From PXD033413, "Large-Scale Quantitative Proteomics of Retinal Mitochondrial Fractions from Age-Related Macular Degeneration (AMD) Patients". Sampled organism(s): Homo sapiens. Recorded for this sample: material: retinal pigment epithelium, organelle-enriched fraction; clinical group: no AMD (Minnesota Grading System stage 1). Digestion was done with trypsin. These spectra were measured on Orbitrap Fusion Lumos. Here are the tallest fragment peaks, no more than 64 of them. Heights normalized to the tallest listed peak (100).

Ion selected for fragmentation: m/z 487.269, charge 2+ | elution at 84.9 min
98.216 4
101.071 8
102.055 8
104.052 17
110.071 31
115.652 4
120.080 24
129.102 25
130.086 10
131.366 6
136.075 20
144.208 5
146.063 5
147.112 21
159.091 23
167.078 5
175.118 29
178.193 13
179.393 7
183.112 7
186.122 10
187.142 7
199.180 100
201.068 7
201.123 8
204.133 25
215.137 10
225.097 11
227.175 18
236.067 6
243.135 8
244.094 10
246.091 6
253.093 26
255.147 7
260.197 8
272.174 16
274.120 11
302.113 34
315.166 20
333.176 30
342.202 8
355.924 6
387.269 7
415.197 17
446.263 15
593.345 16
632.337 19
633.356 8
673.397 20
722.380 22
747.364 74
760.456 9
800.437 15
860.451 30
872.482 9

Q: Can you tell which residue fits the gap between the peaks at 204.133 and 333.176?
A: Observed difference: 129.043. Matching residue: glutamate (E). Residue mass: 129.043.

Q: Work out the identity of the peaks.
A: 147.112 -> y1 +K, 204.133 -> y2 +G, 333.176 -> y3 +E, 446.263 -> y4 +I, 632.337 -> y5 +W, 747.364 -> y6 +D, 860.451 -> y7 +L, 227.175 -> b2 +LL, 342.202 -> b3 +D, 129.102 -> y1-H2O, 130.086 -> y1-NH3, 186.122 -> y2-H2O, 315.166 -> y3-H2O, 199.180 -> a2, 215.137 -> internal IE-CO, 243.135 -> internal IE, 274.120 -> internal DW-CO, 302.113 -> internal DW, 415.197 -> internal LDW, 102.055 -> E immonium, 159.091 -> W immonium

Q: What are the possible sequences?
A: {"LLDWIEGK": 0.99}